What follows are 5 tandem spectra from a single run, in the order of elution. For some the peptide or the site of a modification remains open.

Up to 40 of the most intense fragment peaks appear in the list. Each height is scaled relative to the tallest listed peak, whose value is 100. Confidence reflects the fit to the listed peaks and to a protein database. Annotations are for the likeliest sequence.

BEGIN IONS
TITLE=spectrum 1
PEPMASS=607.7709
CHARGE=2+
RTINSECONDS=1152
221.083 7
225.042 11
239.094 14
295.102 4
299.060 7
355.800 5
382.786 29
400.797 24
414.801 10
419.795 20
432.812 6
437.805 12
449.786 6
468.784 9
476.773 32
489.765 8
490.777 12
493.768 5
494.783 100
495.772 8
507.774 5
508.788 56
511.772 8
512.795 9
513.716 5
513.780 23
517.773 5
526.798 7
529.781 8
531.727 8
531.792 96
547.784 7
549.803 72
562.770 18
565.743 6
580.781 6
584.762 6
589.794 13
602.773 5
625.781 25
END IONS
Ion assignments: -
First choice: not identified

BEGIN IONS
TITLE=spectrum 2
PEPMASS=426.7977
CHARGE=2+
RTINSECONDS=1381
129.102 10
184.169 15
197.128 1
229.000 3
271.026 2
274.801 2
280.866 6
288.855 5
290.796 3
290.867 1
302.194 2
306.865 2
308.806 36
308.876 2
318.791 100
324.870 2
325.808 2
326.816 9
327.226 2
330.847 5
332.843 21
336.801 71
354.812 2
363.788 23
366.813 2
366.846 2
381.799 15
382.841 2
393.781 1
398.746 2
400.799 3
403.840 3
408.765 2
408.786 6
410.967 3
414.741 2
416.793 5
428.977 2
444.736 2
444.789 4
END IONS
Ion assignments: -
First choice: no peptide assigned

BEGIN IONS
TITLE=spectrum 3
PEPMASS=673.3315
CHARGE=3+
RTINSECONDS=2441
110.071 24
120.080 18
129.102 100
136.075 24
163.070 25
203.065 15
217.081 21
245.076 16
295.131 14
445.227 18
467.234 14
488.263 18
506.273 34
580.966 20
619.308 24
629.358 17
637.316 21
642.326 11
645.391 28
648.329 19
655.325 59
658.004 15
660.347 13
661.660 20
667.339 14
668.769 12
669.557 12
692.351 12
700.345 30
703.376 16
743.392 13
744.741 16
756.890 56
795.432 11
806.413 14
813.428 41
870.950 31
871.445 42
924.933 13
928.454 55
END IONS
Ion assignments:
y2 +SG: 163.070
b2 +DE: 245.076
b14^2+: 700.345
b15^2+ +I: 756.890
b16^2+ +L: 813.428
b17^2+ +D: 870.950
b18^2+ +D: 928.454
a2: 217.081
b17^2+ isotope: 871.445
First choice: DESGKGKGIAGRQDILDDSG
Conf.: 90%

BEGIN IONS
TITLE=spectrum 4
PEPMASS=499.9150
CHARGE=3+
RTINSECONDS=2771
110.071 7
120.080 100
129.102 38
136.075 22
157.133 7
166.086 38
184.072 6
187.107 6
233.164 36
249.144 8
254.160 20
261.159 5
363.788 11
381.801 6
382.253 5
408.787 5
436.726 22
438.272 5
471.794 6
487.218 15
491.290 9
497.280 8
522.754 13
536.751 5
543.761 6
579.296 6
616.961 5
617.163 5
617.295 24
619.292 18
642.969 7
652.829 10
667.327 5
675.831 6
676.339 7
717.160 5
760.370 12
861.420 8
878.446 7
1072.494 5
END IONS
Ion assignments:
y1 +F: 166.086
y10^2+: 619.292
y11^2+ +I: 675.831
b2 +FI: 261.159
b6: 760.370
b7 +T: 861.420
b10^2+ +KED: 617.295
a2: 233.164
immonium F: 120.080
y11^2+ isotope: 676.339
First choice: FINRNDTKEDVF
Conf.: 95%

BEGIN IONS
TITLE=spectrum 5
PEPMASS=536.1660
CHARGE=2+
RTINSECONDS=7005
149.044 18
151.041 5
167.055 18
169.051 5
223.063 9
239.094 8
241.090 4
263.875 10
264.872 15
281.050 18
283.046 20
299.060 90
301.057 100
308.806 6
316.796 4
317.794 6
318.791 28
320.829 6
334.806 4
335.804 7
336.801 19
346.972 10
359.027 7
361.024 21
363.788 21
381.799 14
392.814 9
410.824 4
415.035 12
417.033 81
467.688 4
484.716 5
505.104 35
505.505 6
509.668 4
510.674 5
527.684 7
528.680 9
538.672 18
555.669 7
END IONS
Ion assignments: -
First choice: unknown

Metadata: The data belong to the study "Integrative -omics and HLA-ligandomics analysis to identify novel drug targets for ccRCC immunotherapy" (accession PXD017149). Origin (species): Homo sapiens. HLA ligandomics of clear cell renal cell carcinoma tumors, paired non-tumor kidney tissue and benign tissues was used to find tumor-exclusive HLA-presented peptides. These were intersected with ccRCC-enriched pathway genes from transcriptomics to propose immunotherapy targets. Experimental condition: material: tumor tissue; clinical group: clear cell renal cell carcinoma; extract: HLA class II peptides (Tü39 and L243 immunoprecipitation). The peptides under study were measured in the absence of a protease digestion step. The peptide ions were fragmented by HCD; the mass spectrometer was LTQ Orbitrap.